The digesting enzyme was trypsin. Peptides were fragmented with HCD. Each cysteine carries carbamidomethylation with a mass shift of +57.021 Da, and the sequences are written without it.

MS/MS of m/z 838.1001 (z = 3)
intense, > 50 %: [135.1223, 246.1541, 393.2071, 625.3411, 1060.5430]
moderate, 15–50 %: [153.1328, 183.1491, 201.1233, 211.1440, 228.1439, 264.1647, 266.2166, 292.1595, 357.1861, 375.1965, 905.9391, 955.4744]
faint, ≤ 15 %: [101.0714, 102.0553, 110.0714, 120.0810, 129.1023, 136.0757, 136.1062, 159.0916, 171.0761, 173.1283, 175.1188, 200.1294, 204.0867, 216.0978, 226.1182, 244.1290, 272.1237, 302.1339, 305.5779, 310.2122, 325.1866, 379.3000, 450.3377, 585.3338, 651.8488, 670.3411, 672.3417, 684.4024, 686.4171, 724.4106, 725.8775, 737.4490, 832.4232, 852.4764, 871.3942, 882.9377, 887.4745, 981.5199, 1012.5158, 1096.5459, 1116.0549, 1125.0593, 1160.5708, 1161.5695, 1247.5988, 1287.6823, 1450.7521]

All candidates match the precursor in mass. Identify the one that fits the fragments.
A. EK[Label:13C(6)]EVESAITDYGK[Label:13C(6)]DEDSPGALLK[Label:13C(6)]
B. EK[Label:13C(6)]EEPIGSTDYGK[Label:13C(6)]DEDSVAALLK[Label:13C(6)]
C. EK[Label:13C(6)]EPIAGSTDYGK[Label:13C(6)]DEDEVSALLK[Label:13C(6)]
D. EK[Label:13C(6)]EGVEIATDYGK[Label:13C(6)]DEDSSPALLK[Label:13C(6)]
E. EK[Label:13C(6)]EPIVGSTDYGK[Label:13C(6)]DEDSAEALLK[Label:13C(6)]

E
Number of matched b and y ions: 8 for A, 8 for B, 9 for C, 8 for D and 17 for E.

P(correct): 0.99
Explained peaks:
102.0553: a1+
135.1223: y1-H2O+
136.0757: imm Y
136.1062: y1-NH3+
153.1328: y1+
183.1491: int. PI-CO
211.1440: int. PI
226.1182: int. VGS-H2O
244.1290: int. VGS
246.1541: b2-H2O+
264.1647: b2+
266.2166: y2+
272.1237: int. AEA
310.2122: int. PIV
375.1965: b3-H2O+
379.3000: y3+
393.2071: b3+
450.3377: y4+
585.3338: b5-H2O+
684.4024: b6-H2O+
725.8775: y13++
737.4490: y7+
832.4232: prec-NH3+++
852.4764: y8+
905.9391: y17++
955.4744: y18++
981.5199: y9+
1060.5430: y20++
1096.5459: y10+
1116.0549: y21-H2O++
1125.0593: y21++
1287.6823: y12+
1450.7521: y13+